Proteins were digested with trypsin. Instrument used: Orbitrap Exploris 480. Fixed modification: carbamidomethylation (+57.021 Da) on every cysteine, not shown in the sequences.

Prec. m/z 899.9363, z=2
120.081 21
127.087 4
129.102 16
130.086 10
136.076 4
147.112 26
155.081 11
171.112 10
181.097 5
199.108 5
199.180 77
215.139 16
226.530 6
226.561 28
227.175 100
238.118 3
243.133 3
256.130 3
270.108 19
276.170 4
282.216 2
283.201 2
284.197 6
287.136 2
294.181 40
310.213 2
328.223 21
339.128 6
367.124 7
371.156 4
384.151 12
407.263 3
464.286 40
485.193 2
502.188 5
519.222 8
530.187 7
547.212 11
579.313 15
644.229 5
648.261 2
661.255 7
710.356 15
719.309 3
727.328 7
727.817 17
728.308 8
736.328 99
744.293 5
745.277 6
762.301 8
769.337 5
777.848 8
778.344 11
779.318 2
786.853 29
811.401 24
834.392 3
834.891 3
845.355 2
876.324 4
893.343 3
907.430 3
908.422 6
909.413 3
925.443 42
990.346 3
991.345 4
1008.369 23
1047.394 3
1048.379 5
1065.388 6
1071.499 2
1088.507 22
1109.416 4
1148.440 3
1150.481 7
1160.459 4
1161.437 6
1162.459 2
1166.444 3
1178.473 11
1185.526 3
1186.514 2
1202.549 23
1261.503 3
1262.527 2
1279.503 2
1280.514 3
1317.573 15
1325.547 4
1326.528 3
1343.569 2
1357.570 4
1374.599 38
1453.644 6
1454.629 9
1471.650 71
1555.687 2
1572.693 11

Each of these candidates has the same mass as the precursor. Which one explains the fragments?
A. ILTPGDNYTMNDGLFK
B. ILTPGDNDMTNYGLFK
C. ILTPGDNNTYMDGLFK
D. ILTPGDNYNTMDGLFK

D.

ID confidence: firm, 99%
Fragment annotation:
  147.112 y1
  294.181 y2
  407.263 y3
  464.286 y4
  579.313 y5
  710.356 y6
  811.401 y7
  925.443 y8
  1088.507 y9
  1202.549 y10
  1317.573 y11
  1374.599 y12
  1471.650 y13
  736.328 y13 2+
  1572.693 y14
  786.853 y14 2+
  227.175 b2
  328.223 b3
  129.102 y1-H2O
  130.086 y1-NH3
  276.170 y2-H2O
  907.430 y8-H2O
  908.422 y8-NH3
  1185.526 y10-NH3
  1357.570 y12-NH3
  1453.644 y13-H2O
  1454.629 y13-NH3
  727.328 y13-H2O 2+
  727.817 y13-NH3 2+
  777.848 y14-H2O 2+
  778.344 y14-NH3 2+
  834.392 y15-H2O 2+
  310.213 b3-H2O
  199.180 a2
  127.087 int(PG-CO)
  155.081 int(PG)
  171.112 int(GL)
  181.097 int(TP-H2O)
  199.108 int(TP)
  215.139 int(LT)
  238.118 int(TPG-H2O)
  256.130 int(TPG)
  270.108 int(PGD)
  371.156 int(TPGD)
  384.151 int(PGDN)
  547.212 int(PGDNY)
  661.255 int(PGDNYN)
  120.081 Imm-F
  136.076 Imm-Y
  834.891 y15-H2O 2+ 13C